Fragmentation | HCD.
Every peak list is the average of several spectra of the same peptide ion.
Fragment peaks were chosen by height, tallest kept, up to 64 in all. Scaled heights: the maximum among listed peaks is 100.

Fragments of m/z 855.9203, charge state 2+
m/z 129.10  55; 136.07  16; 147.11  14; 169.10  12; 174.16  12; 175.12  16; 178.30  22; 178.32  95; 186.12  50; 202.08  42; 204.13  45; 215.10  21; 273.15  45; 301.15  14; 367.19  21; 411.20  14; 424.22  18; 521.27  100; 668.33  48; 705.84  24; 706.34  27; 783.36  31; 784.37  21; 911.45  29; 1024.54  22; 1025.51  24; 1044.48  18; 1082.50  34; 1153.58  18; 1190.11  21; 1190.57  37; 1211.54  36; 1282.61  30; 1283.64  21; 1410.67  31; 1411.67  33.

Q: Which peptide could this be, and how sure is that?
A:
- SGGVGAEELKDFPGYGK (prob. 99%)

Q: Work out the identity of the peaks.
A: 129.10 (y(1)-18), 136.07 (imm(Y)), 147.11 (y(1)), 186.12 (y(2)-18), 202.08 (b(3)), 204.13 (y(2)), 273.15 (a(4)), 301.15 (b(4)), 367.19 (y(3)), 411.20 (b(6)-18), 424.22 (y(4)), 521.27 (y(5)), 668.33 (y(6)), 705.84 (y(13)^2), 706.34 (y(13)^2 isotope), 783.36 (y(7)), 784.37 (y(7) isotope), 911.45 (y(8)), 1024.54 (y(9)), 1153.58 (y(10)), 1282.61 (y(11)), 1283.64 (y(11) isotope), 1410.67 (y(13)), 1411.67 (y(13) isotope)

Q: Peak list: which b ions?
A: b3 and b4.

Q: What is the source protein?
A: Dye-decolorizing peroxidase YfeX (yfeX, P76536), residues 68 to 84.

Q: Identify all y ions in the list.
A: y1, y2, y3, y4, y5, y6, y7, y8, y9, y10, y11 and y13.

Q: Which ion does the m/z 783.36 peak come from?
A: m/z 783.36 is labelled y(7), which refers to the last 7 residues (DFPGYGK), charge 1+.